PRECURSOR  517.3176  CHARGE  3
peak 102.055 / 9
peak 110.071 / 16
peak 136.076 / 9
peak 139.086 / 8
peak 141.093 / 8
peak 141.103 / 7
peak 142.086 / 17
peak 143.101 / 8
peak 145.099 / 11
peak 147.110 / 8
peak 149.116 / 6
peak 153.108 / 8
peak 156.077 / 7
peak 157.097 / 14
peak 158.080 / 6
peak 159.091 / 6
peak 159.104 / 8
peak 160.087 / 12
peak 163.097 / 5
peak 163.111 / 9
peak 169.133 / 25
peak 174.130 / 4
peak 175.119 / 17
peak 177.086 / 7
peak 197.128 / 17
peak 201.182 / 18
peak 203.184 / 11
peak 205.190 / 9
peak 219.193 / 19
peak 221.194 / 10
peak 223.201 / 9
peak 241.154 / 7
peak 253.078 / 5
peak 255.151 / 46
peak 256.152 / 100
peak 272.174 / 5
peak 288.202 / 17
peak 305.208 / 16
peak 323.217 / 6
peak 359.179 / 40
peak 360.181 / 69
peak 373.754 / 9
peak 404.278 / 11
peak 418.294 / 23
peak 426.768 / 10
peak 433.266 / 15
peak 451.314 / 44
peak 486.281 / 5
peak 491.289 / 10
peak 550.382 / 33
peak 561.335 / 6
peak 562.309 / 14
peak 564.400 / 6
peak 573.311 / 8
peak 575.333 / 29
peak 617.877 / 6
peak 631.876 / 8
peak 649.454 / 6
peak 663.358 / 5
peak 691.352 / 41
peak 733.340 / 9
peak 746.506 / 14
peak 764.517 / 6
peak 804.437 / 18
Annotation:
y1+ +K(+304.21)	451.314
y2+ +V	550.382
y3+ +V	649.454
y4+ +P	746.506
y4++	373.754
b1+ +(+304.21)-Q	433.266
b2+ +E	562.309
b3+ +E	691.352
b4+ +L	804.437
a3+	663.358
immonium E	102.055
cleaved tag	305.208
Peptide call: (+304.21)-QEELPVVK(+304.21)
Match probability: 0.99
Modified residues: an iTRAQ 8-plex tag on the N-terminus and an iTRAQ 8-plex tag on K8 | Formula: C56[13C]14H120N16[15N]2O20 | Explained intensity: 23% | Bonds covered: 7 of 7 | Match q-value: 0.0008 | Protein: acid phosphatase (C7M84_020968, A0A3R7PCD0) | Location: 162-169 | Protein's organism: Penaeus vannamei | Precursor neutral mass: 1548.931 Da | Order not fixed by the main ion series: none

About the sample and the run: Sample from Penaeus vannamei. Experimental condition: material: hepatopancreas; treatment: white spot syndrome virus infection; time: 12 h post infection. The digesting enzyme was trypsin. Mass spectrometer used: Q Exactive HF.